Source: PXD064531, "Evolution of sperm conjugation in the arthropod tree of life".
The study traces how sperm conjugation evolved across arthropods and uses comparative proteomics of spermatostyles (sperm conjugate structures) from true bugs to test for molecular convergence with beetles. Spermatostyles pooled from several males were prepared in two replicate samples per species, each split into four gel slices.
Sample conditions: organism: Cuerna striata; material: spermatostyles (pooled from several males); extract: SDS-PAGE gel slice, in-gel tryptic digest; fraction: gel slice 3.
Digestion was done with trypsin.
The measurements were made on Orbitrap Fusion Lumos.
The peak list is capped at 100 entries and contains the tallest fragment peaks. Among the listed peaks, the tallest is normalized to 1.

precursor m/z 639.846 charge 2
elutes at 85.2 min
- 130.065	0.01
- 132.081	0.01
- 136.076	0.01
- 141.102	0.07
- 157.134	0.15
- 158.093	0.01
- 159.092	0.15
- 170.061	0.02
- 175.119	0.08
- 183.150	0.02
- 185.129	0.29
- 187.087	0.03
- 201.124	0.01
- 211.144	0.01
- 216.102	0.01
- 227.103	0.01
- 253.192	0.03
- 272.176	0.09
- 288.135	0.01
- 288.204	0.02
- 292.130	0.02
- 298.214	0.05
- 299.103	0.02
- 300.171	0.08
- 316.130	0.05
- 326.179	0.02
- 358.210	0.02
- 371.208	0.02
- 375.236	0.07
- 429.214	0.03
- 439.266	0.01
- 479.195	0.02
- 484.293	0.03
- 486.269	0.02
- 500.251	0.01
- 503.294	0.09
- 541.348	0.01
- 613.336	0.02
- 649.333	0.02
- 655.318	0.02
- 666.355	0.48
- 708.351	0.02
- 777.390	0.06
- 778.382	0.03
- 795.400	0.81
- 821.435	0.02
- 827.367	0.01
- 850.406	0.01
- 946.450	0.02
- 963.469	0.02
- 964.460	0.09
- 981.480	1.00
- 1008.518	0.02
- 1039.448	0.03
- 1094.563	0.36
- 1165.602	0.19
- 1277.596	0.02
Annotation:
mz,ion
175.119,y1
288.204,y2
375.236,y3
503.294,y4
666.355,y5
795.400,y6
981.480,y7
1094.563,y8
1165.602,y9
185.129,b2
298.214,b3
484.293,b4
613.336,b5
158.093,y1-NH3
358.210,y3-NH3
486.269,y4-NH3
649.333,y5-NH3
777.390,y6-H2O
778.382,y6-NH3
963.469,y7-H2O
964.460,y7-NH3
157.134,a2
201.124,int. SL
272.176,int. LW-CO
288.135,int. WE-CO
292.130,int. YQ
300.171,int. LW
316.130,int. WE
371.208,int. ALW
429.214,int. LWE
479.195,int. WEY
500.251,int. ALWE
136.076,immonium Y
159.092,immonium W
Peptide call: LALWEYQSLR
Match probability: 0.99
Modifications: none; Elemental formula: C60H91N15O16; Calculated mass: 1277.6768 Da; Matched intensity: 90%; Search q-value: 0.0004; Observed mass: 1277.677 Da